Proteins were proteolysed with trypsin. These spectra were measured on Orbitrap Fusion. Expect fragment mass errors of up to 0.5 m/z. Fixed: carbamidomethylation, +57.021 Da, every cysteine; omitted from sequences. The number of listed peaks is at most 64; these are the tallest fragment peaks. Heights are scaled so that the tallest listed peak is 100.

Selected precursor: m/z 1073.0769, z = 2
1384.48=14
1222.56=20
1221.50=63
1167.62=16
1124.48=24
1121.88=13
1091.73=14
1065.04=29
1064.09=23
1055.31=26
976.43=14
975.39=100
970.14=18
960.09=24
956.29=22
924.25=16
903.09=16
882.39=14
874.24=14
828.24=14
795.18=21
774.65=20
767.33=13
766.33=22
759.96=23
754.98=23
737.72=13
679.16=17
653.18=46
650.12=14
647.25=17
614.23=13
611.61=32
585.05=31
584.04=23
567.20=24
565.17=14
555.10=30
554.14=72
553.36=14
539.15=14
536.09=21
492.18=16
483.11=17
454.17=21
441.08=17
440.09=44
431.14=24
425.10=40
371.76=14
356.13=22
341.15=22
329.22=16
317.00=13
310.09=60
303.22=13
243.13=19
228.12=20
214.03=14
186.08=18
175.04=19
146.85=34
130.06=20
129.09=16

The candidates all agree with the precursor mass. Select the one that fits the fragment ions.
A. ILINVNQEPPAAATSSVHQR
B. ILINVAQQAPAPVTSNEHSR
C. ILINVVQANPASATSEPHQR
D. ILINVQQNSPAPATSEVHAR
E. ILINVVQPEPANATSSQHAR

A = ILINVNQEPPAAATSSVHQR. Matched fragment ions of the b and y series: 14 for A, 5 for B, 7 for C, 7 for D and 5 for E.

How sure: 99%
Ion assignments:
mz,ion
1221.50,y12
440.09,y3
611.61,y12 2+
1124.48,y11
960.09,y18 2+
1064.09,p-H2O 2+
956.29,y9
795.18,b7
536.09,b5-NH3
454.17,b4
1222.56,y12 M+1
175.04,y1
441.08,y3 M+1
924.25,b8
650.12,b6-NH3
539.15,y4
553.36,b5
303.22,y2